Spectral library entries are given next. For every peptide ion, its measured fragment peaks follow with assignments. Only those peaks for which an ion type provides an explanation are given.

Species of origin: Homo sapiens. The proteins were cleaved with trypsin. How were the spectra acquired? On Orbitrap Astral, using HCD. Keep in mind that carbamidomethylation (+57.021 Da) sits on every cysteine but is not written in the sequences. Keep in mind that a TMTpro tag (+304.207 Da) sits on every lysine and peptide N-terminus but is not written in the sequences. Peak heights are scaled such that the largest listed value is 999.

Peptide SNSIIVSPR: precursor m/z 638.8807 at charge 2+
1005.586[460] [b7]
918.556[185] [b6]
819.490[852] [b5]
771.466[194] [y7]
706.404[999] [b4]
684.439[317] [y6]
593.318[221] [b3]
506.287[384] [b2]
364.250[203] [a1]
272.172[473] [y2]
255.145[820] [y2-NH3]
175.120[313] [y1]
112.086[210] [R-NH3 immonium]
Confidence: almost certain, 99%

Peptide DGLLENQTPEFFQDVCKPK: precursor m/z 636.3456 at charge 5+
1175.626[143] [b8]
1074.576[115] [b7]
888.996[123] [y9^2+]
880.481[103] [y9-NH3^2+]
832.473[416] [b5]
732.933[108] [y7-H2O^2+]
703.428[729] [b4]
678.402[168] [y6^2+ isotope]
677.905[107] [y6^2+]
675.432[137] [a4]
620.387[427] [y5^2+]
593.336[110] [CK internal]
590.344[795] [b3]
570.857[977] [y4^2+]
562.352[169] [a3]
548.371[999] [y2]
521.240[107] [PEFF internal]
490.839[245] [y3^2+]
477.259[262] [b2]
451.319[294] [y1]
420.241[151] [b1]
374.171[471] [PEF internal]
305.213[500] [cleaved tag]
295.142[107] [FF internal]
276.132[101] [FQ internal]
274.688[243] [y2^2+]
244.092[127] [EN internal]
227.102[415] [PE internal]
226.081[185] [EN-H2O internal]
199.107[161] [TP internal]
120.080[697] [F immonium]
Confidence: almost certain, 99%

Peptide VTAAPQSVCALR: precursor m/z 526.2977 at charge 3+
930.481[342] [y8]
913.457[35] [y8-NH3]
912.473[37] [y8-H2O]
833.429[405] [y7]
816.402[253] [y7-NH3]
815.418[109] [y7-H2O]
705.370[836] [y6]
687.360[35] [y6-H2O]
647.404[944] [b4]
619.410[116] [a4]
618.339[176] [y5]
576.367[999] [b3]
558.357[168] [b3-H2O]
548.372[112] [a3]
519.270[360] [y4]
505.330[428] [b2]
502.245[58] [y4-NH3]
487.320[234] [b2-H2O]
465.743[171] [y8^2+]
457.230[126] [y8-NH3^2+]
456.739[40] [y8-H2O^2+]
418.175[25] [SVCA internal]
408.213[82] [y7-H2O^2+]
404.282[325] [b1]
376.288[86] [a1]
359.239[92] [y3]
347.139[27] [SVC internal]
345.159[46] [CAL internal]
342.214[27] [y3-NH3]
313.151[99] [PQS internal]
305.214[81] [cleaved tag]
297.156[25] [APQ internal]
295.139[119] [PQS-H2O internal]
288.202[45] [y2]
271.176[41] [y2-NH3]
232.074[43] [CA internal]
226.118[345] [PQ internal]
198.123[93] [PQ-CO internal]
175.119[247] [y1]
169.097[24] [AP internal]
158.092[29] [y1-NH3]
Confidence: almost certain, 99%

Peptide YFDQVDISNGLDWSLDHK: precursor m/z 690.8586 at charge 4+
1204.631[133] [y7]
1089.595[92] [y6]
1072.529[270] [b6]
903.523[247] [y5]
902.461[164] [y13^2+]
893.946[98] [y13-NH3^2+]
858.430[840] [b4]
844.945[99] [y12^2+]
816.489[139] [y4]
788.406[320] [y11^2+]
745.396[128] [y10^2+ isotope]
744.888[128] [y10^2+]
730.374[864] [b3]
703.407[238] [y3]
687.869[360] [y9^2+]
615.344[618] [b2]
602.817[258] [y7^2+]
588.378[626] [y2]
545.304[123] [y6^2+]
468.276[999] [b1]
452.266[250] [y5^2+]
451.320[814] [y1]
440.282[103] [a1]
408.749[115] [y4^2+]
352.205[86] [y3^2+]
305.214[223] [cleaved tag]
302.113[102] [DW internal]
263.102[220] [FD internal]
259.102[142] [SNG internal]
244.092[126] [DQ internal]
202.082[88] [SN internal]
201.123[303] [IS internal]
183.113[104] [IS-H2O internal]
172.072[115] [NG internal]
171.113[133] [GL internal]
159.091[248] [W immonium]
136.075[206] [Y immonium]
120.081[666] [F immonium]
110.071[84] [H immonium]
Confidence: almost certain, 99%

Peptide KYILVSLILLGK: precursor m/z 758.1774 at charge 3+
960.690[135] [y6]
770.008[94] [b8^2+]
734.505[162] [y4]
704.463[999] [b7-H2O^2+]
656.927[433] [b6^2+]
647.924[429] [b6-H2O^2+]
621.426[358] [y3]
613.409[330] [b5^2+]
508.340[387] [y2]
507.333[273] [b3^2+]
451.322[288] [y1]
450.795[162] [b2^2+]
369.260[210] [b1^2+]
Confidence: almost certain, 99%

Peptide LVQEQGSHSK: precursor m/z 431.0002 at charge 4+
675.413[41] [y3]
645.423[114] [b3]
602.815[83] [y8^2+]
594.301[239] [y8-NH3^2+]
593.809[37] [y8-H2O^2+]
538.784[204] [y7^2+]
538.350[332] [y2]
529.779[202] [y7-H2O^2+]
517.367[440] [b2]
489.370[52] [a2]
474.266[53] [y6^2+]
465.751[188] [y6-NH3^2+]
465.258[93] [y6-H2O^2+]
451.319[206] [y1]
418.298[999] [b1]
410.234[112] [y5^2+]
401.231[43] [y5-H2O^2+]
390.304[261] [a1]
381.723[26] [y4^2+]
372.719[33] [y4-H2O^2+]
338.209[127] [y3^2+]
329.203[109] [y3-H2O^2+]
305.214[240] [cleaved tag]
258.109[36] [QE internal]
240.096[54] [QE-H2O internal]
225.097[43] [SH internal]
110.071[269] [H immonium]
Confidence: almost certain, 99%